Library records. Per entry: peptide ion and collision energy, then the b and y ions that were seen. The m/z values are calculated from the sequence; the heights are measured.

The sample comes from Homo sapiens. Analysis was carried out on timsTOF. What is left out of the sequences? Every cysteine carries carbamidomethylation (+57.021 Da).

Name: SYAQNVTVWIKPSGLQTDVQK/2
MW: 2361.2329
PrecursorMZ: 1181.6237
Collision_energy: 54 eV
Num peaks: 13
275.171 89 y_2
374.240 44 y_3
564.241 67 b_5
590.314 9 y_5
663.310 73 b_6
764.357 29 b_7
863.426 72 b_8
888.479 100 y_8
975.511 48 y_9
1049.505 21 b_9
1072.563 42 y_10
1162.589 62 b_10
1200.658 54 y_11

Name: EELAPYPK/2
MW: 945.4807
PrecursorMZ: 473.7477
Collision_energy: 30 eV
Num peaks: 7
259.092 65 b_2
407.229 90 y_3
443.214 74 b_4
504.282 100 y_4
575.319 53 y_5
688.403 12 y_6
703.330 80 b_6

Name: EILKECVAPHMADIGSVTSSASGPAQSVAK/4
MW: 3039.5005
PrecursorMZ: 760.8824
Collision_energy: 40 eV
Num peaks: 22
317.218 36 y_3
356.218 11 b_3
404.250 70 y_4
589.305 71 b_10++
603.346 47 y_6
613.356 24 b_5
654.826 73 b_11++
690.344 81 b_12++
700.399 49 y_7
747.858 61 b_13++
757.420 58 y_8
773.386 8 b_6
804.400 29 b_14++
832.910 89 b_15++
844.452 100 y_9
876.426 94 b_16++
915.489 7 y_10
925.961 86 b_17++
943.492 7 b_8
1002.521 34 y_11
1089.553 38 y_12
1289.670 20 y_14

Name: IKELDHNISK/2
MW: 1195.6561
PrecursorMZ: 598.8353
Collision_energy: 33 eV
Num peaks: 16
234.145 21 y_2
242.186 9 b_2
347.229 17 y_3
371.229 11 b_3
461.272 24 y_4
484.313 21 b_4
598.331 32 y_5
599.340 100 b_5
713.358 30 y_6
736.399 17 b_6
826.442 60 y_7
850.442 17 b_7
955.484 60 y_8
963.526 14 b_8
1050.558 10 b_9
1083.579 4 y_9

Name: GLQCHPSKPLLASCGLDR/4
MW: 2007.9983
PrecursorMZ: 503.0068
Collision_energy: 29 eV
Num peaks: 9
403.230 28 y_3
446.221 54 y_8++
460.251 60 y_4
596.261 33 b_5
620.282 100 y_5
707.314 41 y_6
707.380 53 y_13++
778.351 59 y_7
1004.519 58 y_9

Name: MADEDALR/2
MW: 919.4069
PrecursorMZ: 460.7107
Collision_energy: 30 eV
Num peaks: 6
288.203 39 y_2
359.240 53 y_3
474.267 75 y_4
603.310 40 y_5
718.337 100 y_6
789.374 74 y_7

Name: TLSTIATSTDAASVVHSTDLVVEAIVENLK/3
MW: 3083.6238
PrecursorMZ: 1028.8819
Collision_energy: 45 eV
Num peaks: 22
302.171 27 b_3
358.221 51 y_6++
403.219 23 b_4
458.261 27 y_8++
503.282 41 y_4
516.303 21 b_5
587.340 100 b_6
602.351 17 y_5
688.388 13 b_7
715.435 46 y_6
872.442 36 b_18++
915.515 11 y_8
991.494 32 b_10
1012.057 40 y_19++
1014.583 6 y_9
1047.576 44 y_20++
1155.613 33 y_22++
1199.129 77 y_23++
1249.653 32 y_24++
1285.171 36 y_25++
1341.714 47 y_26++
1435.753 24 y_28++

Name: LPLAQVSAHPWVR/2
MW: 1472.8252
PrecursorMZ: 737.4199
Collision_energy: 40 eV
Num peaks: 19
324.228 33 b_3
395.265 50 b_4
460.267 51 y_3
523.324 48 b_5
557.319 52 y_4
622.392 46 b_6
694.378 34 y_5
709.424 52 b_7
765.415 65 y_6
780.461 41 b_8
852.448 92 y_7
917.520 27 b_9
951.516 100 y_8
1014.573 32 b_10
1079.574 47 y_9
1150.612 47 y_10
1263.696 40 y_11
1299.721 18 b_12
1360.748 14 y_12

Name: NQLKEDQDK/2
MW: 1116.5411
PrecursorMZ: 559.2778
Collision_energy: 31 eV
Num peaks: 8
243.109 44 b_2
505.225 51 y_4
634.268 100 y_5
728.357 35 b_6
762.363 96 y_6
856.416 94 b_7
875.447 38 y_7
971.443 75 b_8

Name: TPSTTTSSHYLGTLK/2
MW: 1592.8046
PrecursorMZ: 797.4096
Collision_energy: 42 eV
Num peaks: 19
387.187 57 b_4
418.266 63 y_4
488.235 100 b_5
531.350 67 y_5
589.283 60 b_6
694.413 51 y_6
763.347 41 b_8
831.472 23 y_7
900.406 53 b_9
918.504 44 y_8
1005.536 67 y_9
1063.469 15 b_10
1176.553 24 b_11
1207.632 34 y_11
1233.575 28 b_12
1308.679 23 y_12
1334.622 62 b_13
1395.711 27 y_13
1447.706 37 b_14

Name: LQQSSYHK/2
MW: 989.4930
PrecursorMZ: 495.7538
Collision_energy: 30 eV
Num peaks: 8
242.150 55 b_2
284.172 26 y_2
447.235 35 y_3
457.241 53 b_4
534.267 78 y_4
621.299 52 y_5
749.358 100 y_6
877.416 39 y_7

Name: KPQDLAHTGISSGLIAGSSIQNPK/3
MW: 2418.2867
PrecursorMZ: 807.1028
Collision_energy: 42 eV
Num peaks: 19
358.208 33 y_3
469.241 62 b_4
486.267 26 y_4
531.291 54 b_10++
574.807 87 b_11++
618.323 100 b_12++
646.833 74 b_13++
653.362 99 b_6
686.383 58 y_6
703.375 69 b_14++
759.917 45 b_15++
773.415 32 y_7
790.421 31 b_7
830.437 62 y_8
891.468 32 b_8
901.474 18 y_9
1014.558 56 y_10
1031.550 83 b_21++
1146.103 65 y_23++